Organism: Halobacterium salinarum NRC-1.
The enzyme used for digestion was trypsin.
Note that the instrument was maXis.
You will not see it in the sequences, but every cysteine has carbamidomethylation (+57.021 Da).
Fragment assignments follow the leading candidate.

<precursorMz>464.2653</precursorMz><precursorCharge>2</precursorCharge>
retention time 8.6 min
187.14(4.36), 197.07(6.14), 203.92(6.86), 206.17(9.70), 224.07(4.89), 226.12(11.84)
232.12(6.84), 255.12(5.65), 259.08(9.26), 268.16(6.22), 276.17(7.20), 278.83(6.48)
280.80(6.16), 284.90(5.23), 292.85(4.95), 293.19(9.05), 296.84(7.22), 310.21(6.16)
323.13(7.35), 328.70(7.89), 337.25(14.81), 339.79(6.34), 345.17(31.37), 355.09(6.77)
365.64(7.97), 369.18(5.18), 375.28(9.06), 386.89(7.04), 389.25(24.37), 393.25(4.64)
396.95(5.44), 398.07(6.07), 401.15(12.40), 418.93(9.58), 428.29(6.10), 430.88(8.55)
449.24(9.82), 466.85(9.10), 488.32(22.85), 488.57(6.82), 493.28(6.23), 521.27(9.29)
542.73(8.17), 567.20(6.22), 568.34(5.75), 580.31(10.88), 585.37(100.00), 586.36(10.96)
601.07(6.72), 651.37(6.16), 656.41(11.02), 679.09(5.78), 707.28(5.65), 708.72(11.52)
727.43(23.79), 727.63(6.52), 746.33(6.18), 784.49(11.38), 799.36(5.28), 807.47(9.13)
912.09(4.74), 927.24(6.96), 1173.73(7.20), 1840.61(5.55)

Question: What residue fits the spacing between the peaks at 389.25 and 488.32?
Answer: The gap equals 99.07 and corresponds to valine (V), which has a residue mass of 99.07.

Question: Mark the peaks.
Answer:
* 276.17 = y2 +TR
* 389.25 = y3 +L
* 488.32 = y4 +V
* 585.37 = y5 +P
* 293.19 = y5^2
* 656.41 = y6 +A
* 568.34 = y5-NH3
* 521.27 = b6-H2O

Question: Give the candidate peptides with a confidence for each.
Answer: EAAAPVLTR (almost certain)

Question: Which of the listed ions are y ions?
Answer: y2, y3, y4, y5 and y6.

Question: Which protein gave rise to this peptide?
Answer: Protein translocase subunit SecY (secY, Q9HPB1), residues 5 to 13.

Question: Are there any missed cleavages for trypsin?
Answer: No site was missed.